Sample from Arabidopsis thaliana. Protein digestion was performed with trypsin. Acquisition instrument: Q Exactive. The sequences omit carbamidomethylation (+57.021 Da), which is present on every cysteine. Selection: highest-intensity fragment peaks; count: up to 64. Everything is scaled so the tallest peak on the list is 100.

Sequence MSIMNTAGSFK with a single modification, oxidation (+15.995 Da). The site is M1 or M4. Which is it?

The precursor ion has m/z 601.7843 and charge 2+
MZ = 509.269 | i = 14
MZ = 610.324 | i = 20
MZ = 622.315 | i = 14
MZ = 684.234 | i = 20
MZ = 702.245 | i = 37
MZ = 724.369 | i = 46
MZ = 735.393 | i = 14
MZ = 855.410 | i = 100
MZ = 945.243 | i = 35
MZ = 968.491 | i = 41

The assignment to M1 agrees with y8 at 855.410 and y9 at 968.491, while the assignment to M4 does not. M1 bears the modification, and the peptide is M(+15.99)SIMNTAGSFK.

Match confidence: 0.99
Explained peaks: 610.324 y6; 724.369 y7; 855.410 y8; 968.491 y9